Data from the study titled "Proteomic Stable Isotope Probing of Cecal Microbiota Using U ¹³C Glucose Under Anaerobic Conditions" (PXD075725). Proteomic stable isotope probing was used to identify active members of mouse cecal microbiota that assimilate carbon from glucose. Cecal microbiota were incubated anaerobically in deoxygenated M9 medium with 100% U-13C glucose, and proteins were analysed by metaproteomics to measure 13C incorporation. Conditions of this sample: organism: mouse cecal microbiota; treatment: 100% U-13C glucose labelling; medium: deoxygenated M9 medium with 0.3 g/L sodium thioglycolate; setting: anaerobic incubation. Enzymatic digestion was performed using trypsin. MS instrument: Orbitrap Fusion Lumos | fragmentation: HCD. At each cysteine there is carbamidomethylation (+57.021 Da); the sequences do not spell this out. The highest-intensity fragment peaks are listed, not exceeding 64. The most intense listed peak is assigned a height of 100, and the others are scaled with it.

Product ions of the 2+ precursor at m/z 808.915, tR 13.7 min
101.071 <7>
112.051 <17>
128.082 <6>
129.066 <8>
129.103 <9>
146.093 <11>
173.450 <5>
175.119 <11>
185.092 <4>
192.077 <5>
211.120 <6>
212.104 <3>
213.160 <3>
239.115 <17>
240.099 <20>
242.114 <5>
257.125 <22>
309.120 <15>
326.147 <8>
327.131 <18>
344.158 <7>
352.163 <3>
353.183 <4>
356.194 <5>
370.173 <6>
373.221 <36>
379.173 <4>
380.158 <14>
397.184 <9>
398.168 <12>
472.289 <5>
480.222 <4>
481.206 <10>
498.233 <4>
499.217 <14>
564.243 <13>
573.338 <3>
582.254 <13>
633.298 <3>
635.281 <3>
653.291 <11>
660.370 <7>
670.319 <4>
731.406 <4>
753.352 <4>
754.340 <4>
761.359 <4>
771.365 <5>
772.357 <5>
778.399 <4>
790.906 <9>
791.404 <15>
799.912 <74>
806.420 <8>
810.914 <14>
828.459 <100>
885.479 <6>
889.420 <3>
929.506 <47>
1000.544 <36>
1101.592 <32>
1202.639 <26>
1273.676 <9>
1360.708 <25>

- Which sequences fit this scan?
  - QQSATTATPASTVPTR (99%)

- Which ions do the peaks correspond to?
  101.07 = a1; 175.12 = y1; 239.12 = b2-H2O; 240.10 = b2-NH3; 257.13 = b2; 326.15 = b3-H2O; 327.13 = b3-NH3; 344.16 = b3; 356.19 = y3-NH3; 373.22 = y3; 397.18 = b4-H2O; 398.17 = b4-NH3; 472.29 = y4; 498.23 = b5-H2O; 499.22 = b5-NH3; 573.34 = y5; 660.37 = y6; 670.32 = b7-H2O; 731.41 = y7; 771.37 = b8-H2O; 799.91 = prec-H2O++; 828.46 = y8; 929.51 = y9; 1000.54 = y10; 1101.59 = y11; 1202.64 = y12; 1273.68 = y13; 1360.71 = y14

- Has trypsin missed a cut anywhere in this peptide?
  Count: 0.